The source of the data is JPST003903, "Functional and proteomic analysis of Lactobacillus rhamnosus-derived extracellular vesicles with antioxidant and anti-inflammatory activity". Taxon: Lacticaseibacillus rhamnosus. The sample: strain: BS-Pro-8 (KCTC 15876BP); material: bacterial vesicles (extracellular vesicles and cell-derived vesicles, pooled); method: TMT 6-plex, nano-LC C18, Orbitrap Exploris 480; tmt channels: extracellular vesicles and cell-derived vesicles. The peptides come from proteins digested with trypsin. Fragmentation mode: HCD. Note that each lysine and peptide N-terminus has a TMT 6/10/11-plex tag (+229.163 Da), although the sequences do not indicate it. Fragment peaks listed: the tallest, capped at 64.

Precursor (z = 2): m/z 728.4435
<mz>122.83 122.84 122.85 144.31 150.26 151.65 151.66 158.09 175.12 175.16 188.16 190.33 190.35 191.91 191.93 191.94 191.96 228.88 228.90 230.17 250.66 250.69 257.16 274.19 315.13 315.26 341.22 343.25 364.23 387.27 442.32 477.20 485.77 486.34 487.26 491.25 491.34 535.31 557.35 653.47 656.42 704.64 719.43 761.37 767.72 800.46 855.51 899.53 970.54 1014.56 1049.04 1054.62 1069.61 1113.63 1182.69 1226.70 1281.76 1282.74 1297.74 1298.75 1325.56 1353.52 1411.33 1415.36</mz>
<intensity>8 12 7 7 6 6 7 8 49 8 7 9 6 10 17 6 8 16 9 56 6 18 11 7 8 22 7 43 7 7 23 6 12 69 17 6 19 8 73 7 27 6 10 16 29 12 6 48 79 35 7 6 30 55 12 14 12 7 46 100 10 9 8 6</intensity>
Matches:
* LVDVAQDVIVR	confident, 99%
PTMs: only the fixed ones
Calculated monoisotopic mass: 1454.8660 Da
From protein: DNA-directed RNA polymerase subunit beta' (rpoC, A0A508ZAW6)
Protein positions: 804-814
Protein's organism: Lacticaseibacillus rhamnosus
Precursor neutral mass: 1454.872 Da
Order not fixed by the main ion series: A5-Q6
Interpreted peaks: 158.09 [y1-NH3], 175.12 [y1], 230.17 [whole tag], 257.16 [y2-NH3], 274.19 [y2], 315.13 [int(AQD)], 315.26 [a1], 343.25 [b1], 387.27 [y3], 442.32 [b2], 486.34 [y4], 557.35 [b3], 656.42 [b4], 719.43 [prec-H2O++], 800.46 [y7], 855.51 [b6], 899.53 [y8], 970.54 [b7], 1014.56 [y9], 1069.61 [b8], 1113.63 [y10], 1182.69 [b9], 1281.76 [b10]